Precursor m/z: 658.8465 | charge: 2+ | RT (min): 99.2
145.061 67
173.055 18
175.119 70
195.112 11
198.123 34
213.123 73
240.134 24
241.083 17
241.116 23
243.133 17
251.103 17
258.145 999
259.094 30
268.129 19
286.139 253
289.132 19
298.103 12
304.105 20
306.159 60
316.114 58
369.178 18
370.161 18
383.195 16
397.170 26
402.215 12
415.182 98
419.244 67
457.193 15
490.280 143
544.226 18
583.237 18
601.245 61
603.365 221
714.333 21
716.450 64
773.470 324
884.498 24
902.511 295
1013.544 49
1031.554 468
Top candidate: (cam)-DLEEGILALMR
Conf.: 75%
Competing matches: D(cam)LEEGILALMR (prob. 10%)
These differ only in where the modification sits.
Assignments (first sequence):
ion	m/z
y1	175.119
y2	306.159
y3	419.244
y4	490.280
y5	603.365
y6	716.450
y7	773.470
y8	902.511
y9	1031.554
b1	173.055
b2	286.139
b3	415.182
b4	544.226
b5	601.245
b6	714.333
y2-NH3	289.132
y3-NH3	402.215
y8-H2O	884.498
y9-H2O	1013.544
b2-H2O	268.129
b3-H2O	397.170
b5-H2O	583.237
a1	145.061
a2	258.145
internal EE-H2O	241.083
internal LE	243.133
internal EE	259.094
internal EEG-H2O	298.103
internal EEG	316.114

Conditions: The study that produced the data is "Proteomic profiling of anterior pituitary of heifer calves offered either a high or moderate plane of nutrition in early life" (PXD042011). This one is from Bos taurus. Frozen pituitary tissue was bead-homogenised and the protein extracted, then digested with the PreOmics iST kit. Label-free LC-MS/MS used an M-Class UPLC coupled to a Q Exactive HF-X in random order. Proteins were quantified with MaxQuant. Sample details: material: anterior pituitary; treatment: high plane of nutrition; time: 21 weeks of age. Protein cleavage by trypsin. The technique used to fragment the peptides was HCD.